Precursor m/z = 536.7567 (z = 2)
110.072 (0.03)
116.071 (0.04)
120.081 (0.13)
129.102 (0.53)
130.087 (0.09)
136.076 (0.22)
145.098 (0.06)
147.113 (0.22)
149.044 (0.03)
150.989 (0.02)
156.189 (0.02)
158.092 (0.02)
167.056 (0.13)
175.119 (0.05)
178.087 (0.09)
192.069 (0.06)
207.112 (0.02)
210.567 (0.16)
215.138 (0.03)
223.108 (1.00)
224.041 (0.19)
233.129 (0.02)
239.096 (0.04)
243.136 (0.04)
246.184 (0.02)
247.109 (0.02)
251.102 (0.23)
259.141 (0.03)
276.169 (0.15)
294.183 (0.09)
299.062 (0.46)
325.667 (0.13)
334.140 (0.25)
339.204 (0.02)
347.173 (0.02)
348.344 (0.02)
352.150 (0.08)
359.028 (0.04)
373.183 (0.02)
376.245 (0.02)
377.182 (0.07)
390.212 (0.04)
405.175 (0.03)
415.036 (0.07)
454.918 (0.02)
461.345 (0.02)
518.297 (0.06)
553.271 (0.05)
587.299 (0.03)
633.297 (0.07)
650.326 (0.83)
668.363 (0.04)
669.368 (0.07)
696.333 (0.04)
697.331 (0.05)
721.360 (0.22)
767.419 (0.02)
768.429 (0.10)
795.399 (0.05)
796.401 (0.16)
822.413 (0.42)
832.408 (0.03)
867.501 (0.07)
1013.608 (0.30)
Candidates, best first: no confident match
Precursor neutral mass: 1071.499 Da

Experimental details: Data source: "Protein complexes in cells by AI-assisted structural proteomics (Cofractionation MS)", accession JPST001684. Sampled organism(s): Bacillus subtilis subsp. subtilis str. 168. The sample: strain: 168. Enzymatic digestion was performed using trypsin. Analysis was carried out on Q Exactive.